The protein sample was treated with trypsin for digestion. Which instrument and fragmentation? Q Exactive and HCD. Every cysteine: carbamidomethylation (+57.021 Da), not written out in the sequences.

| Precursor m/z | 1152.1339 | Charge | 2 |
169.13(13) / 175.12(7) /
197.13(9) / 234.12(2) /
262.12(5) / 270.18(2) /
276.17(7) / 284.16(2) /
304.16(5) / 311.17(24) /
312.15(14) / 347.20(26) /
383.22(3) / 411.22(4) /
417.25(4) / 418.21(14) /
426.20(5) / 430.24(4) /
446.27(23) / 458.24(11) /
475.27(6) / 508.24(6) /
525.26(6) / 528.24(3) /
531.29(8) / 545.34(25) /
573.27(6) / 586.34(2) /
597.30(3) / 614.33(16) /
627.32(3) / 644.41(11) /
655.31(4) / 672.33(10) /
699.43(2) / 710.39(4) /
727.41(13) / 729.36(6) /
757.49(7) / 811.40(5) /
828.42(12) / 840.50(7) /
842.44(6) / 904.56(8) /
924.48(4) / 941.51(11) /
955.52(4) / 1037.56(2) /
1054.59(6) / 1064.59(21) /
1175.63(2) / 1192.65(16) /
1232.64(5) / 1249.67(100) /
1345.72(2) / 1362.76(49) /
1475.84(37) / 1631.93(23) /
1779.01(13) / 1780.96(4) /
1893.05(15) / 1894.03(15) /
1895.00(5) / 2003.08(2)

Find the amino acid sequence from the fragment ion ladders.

The neutral mass calculated from the precursor m/z 1152.1339 and charge 2+ is 2302.253 Da.

y series, read from the C-terminus, starting from water plus a proton (19.018):
y1 175.12: +156.10 = R
y2 276.17: +101.05 = T
y3 347.20: +71.03 = A
y4 446.27: +99.07 = V
y5 545.34: +99.07 = V
y6 644.41: +99.07 = V
y7 757.49: +113.08 = L/I
y8 904.56: +147.07 = F
y9 1064.59: +160.03 = C(+57.02)
y10 1192.65: +128.06 = Q
y11 1249.67: +57.02 = G
y12 1362.76: +113.09 = L/I
y13 1475.84: +113.08 = L/I
y(n) 1631.93: +156.09 = a gap (could be R, or G + V, in either order)
y(n) 1779.01: +147.08 = F
y(n) 1893.05: +114.04 = N
Interval from the last y ion to the full peptide (MH+): 410.21 = a gap (residues unknown)

With a proton (1.007) as the starting point, the b ladder from the N-terminus reads:
b(n) 312.15: +311.14 = a gap (residues unknown)
b(n) 411.22: +99.07 = V
b(n) 525.26: +114.04 = N
b(n) 672.33: +147.07 = F
b(n) 828.42: +156.09 = a gap (could be R, or G + V, in either order)
b(n) 941.51: +113.09 = L/I
b(n) 1054.59: +113.08 = L/I

So far the sequence reads [gap 311.14]VNF[gap 156.09]LLGQCFLVVVATR, with masses in place of the unread parts. L stands for leucine or isoleucine, which have the same mass.

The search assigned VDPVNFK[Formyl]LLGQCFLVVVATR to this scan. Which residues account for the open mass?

311.14 Da is VDP, whose residues add up to 311.148.
156.09 Da is K[Formyl], whose residues add up to 156.090.
The peptide's calculated mass is 2302.251 Da.

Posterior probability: 0.90
Labelled peaks:
175.12 → y1
276.17 → y2
347.20 → y3
446.27 → y4
545.34 → y5
644.41 → y6
757.49 → y7
904.56 → y8
1064.59 → y9
1192.65 → y10
1249.67 → y11
1362.76 → y12
1475.84 → y13
1631.93 → y14
1779.01 → y15
1893.05 → y16
312.15 → b3
411.22 → b4
525.26 → b5
672.33 → b6
828.42 → b7
941.51 → b8
1054.59 → b9
1175.63 → y10-NH3
1232.64 → y11-NH3
1345.72 → y12-NH3
508.24 → b5-NH3
655.31 → b6-NH3
811.40 → b7-NH3
924.48 → b8-NH3
1037.56 → b9-NH3
284.16 → a3
169.13 → internal PV-CO
197.13 → internal PV
234.12 → internal NF-CO
262.12 → internal NF
270.18 → internal K[Formyl]L
304.16 → internal FK[Formyl]
311.17 → internal PVN
417.25 → internal FK[Formyl]L
418.21 → internal NFK[Formyl]
426.20 → internal DPVN
458.24 → internal PVNF
531.29 → internal NFK[Formyl]L
614.33 → internal PVNFK[Formyl]
727.41 → internal PVNFK[Formyl]L